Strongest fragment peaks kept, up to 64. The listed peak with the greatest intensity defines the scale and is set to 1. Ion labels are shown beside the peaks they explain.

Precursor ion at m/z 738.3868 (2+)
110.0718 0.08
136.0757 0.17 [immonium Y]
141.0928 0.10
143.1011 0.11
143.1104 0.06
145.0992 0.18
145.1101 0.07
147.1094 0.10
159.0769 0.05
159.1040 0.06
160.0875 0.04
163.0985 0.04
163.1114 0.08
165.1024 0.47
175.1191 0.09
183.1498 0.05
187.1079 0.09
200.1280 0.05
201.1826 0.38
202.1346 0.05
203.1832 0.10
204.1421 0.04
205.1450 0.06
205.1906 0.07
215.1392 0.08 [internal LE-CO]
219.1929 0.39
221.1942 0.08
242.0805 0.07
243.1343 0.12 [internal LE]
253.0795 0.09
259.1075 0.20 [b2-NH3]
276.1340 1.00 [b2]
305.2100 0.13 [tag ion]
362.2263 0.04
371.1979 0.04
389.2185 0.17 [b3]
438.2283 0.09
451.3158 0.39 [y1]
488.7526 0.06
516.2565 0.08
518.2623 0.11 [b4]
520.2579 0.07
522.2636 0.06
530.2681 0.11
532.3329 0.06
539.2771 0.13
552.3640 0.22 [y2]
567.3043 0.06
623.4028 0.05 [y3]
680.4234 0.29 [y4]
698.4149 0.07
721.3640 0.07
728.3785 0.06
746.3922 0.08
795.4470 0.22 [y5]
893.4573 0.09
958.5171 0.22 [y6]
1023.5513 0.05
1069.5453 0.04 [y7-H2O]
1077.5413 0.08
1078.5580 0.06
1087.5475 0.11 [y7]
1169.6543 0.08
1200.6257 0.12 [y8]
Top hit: FQLEYDGATK(+304.21) (very high)
Mods: an iTRAQ 8-plex tag on K10
Chemical formula: C60[13C]7H102N15[15N]O21
Mass error: -1.4 ppm
Intensity explained: 45%
Backbone bonds with an ion: 8 of 9
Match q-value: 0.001
Protein match: Protein singed (C7M84_000343, A0A3R7MF99)
Location: 346-355

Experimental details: Sample: Penaeus vannamei. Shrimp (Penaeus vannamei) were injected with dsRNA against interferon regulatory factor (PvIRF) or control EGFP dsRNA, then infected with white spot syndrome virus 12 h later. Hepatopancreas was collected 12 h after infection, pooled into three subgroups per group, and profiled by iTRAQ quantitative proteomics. The peptides result from digestion with trypsin. The peptides were measured on Q Exactive HF.